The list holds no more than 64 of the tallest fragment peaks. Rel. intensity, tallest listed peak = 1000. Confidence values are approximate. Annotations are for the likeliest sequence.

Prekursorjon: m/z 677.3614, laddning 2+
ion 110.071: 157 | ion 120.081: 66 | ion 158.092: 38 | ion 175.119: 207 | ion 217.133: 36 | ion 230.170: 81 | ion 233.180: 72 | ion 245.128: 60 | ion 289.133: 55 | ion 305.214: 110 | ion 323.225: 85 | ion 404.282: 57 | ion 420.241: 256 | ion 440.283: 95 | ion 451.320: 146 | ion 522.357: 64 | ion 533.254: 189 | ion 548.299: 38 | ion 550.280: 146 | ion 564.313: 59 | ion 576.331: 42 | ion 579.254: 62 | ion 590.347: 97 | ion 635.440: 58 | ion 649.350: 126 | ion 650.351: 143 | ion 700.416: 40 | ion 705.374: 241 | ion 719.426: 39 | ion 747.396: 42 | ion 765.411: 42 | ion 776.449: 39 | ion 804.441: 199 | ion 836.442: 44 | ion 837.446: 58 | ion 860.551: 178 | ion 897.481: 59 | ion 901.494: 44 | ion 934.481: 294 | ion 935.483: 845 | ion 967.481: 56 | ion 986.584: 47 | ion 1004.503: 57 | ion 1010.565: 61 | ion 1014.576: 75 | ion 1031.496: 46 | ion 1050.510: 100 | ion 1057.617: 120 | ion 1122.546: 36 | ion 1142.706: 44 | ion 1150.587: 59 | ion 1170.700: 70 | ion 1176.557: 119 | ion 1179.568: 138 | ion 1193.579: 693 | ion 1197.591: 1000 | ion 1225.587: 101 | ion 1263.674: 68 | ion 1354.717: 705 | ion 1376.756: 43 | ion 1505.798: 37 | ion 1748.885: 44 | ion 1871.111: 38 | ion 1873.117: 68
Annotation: y1 +R 175.119; y4 +PFM 550.280; y5 +V 649.350; y8 +GVE 934.481; b1 +(+304.21)-N(+0.98) 420.241; b3 +GV 576.331; b4 +E 705.374; b5 +V 804.441; b6 +P 901.494; y1-NH3 158.092; y2-NH3 289.133; y4-NH3 533.254; a5 776.449; imm F 120.081; tag ion 305.214
Peptide matches:
- (+304.21)-N(+0.98)GVEVPFMR - very high
Modifications: a TMTpro tag on the N-terminus and deamidation on N1
Chemical formula: C54[13C]7H97N13[15N]2O17S
Theoretical neutral mass: 1352.7083 Da
Intensity explained: 24%
Bonds covered: 6 of 8
Residues whose order the peaks leave open: G2-V3, F7-M8

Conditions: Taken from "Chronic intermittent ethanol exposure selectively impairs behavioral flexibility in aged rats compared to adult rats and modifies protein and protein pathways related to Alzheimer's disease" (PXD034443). Material from Rattus norvegicus was analysed. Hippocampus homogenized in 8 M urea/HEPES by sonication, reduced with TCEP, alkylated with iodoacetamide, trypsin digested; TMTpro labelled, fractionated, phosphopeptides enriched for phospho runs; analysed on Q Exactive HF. Conditions of this sample: material: hippocampus; time: aged (70 weeks old at start); tmt mix: ethanol gavage and water gavage rats; fraction: 23. Proteolysis: trypsin. MS used: Q Exactive HF.